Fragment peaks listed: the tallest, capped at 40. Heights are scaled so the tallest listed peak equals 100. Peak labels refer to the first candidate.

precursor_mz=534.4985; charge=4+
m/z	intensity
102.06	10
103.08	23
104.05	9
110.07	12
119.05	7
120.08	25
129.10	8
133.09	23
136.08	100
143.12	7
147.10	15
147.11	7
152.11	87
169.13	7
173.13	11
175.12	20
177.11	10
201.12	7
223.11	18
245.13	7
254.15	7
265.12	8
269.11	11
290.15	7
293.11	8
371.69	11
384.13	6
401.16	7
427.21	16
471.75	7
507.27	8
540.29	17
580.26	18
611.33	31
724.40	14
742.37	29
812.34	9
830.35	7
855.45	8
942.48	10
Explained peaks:
mz,ion
175.12,y1 +R
290.15,y2 +D
427.21,y3 +H
540.29,y4 +L
611.33,y5 +A
742.37,y6 +M
371.69,y6²⁺
855.45,y7 +L
942.48,y8 +S
471.75,y8²⁺
507.27,y9²⁺ +A
269.11,b2 +MH
384.13,b3 +D
580.26,b4 +K[Crotonyl]
830.35,b6 +YS
812.34,b6-H2O
173.13,internal-SL-CO
201.12,internal-SL
265.12,internal-YE-CO
293.11,internal-YE
102.06,imm E
104.05,imm M
110.07,imm H
136.08,imm Y
Candidates:
1. MHDK[Crotonyl]YSYEASLMALHDR (0.90)
Modified residues: crotonylation on K4; Formula: C93H139N25O29S2; Calculated monoisotopic mass: 2133.9612 Da; Error: +1.7 ppm; Backbone bonds with an ion: 13 of 16; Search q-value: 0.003; Termini: one end was not made by the enzyme

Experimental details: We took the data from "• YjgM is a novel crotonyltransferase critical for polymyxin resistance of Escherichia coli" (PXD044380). The sample was taken from Escherichia coli. Experimental condition: material: whole-cell protein; genotype: wild type; extract: crotonyl-lysine peptide enrichment. Protease for the digest: trypsin. Instrument = Q Exactive; fragmentation = HCD.